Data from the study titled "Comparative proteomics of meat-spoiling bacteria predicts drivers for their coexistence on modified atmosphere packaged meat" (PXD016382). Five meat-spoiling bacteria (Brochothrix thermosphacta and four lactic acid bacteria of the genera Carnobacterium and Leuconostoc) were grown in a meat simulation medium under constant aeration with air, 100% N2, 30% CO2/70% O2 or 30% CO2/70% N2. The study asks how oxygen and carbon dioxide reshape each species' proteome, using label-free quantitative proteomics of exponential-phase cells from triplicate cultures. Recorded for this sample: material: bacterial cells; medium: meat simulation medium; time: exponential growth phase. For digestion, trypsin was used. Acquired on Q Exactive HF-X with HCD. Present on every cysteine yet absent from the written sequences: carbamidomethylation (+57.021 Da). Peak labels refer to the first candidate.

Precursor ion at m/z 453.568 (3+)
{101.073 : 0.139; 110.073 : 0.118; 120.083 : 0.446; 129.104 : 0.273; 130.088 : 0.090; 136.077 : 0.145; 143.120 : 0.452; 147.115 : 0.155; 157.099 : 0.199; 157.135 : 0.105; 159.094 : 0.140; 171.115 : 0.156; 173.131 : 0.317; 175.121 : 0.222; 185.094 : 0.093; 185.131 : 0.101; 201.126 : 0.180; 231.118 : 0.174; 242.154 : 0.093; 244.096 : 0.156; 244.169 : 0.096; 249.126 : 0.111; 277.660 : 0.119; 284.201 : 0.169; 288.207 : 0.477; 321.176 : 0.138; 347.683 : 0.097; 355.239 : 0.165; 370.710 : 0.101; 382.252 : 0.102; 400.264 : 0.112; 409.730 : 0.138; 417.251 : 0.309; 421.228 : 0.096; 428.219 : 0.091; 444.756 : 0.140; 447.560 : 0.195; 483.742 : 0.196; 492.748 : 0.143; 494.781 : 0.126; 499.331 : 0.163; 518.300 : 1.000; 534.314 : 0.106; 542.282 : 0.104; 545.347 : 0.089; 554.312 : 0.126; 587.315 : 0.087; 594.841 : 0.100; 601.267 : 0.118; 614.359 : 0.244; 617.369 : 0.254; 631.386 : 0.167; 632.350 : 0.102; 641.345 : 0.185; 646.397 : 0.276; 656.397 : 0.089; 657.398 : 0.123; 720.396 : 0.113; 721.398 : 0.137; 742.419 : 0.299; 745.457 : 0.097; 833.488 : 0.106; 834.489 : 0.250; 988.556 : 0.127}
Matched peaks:
101.073  a1
110.073  H immonium
120.083  F immonium
175.121  y1
277.660  y4++
288.207  y2
321.176  y5++
370.710  y6++
417.251  y3
447.560  precursor-H2O+++
483.742  y8-H2O++
492.748  y8++
542.282  y9++
554.312  y4
601.267  b5-H2O
641.345  y5
Shortlist:
* QFVEDVSHELR - secure
Intensity explained: 28% | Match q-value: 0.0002 | Measured neutral mass: 1357.682 Da | Order taken from the database: Q1-F2, E4-D5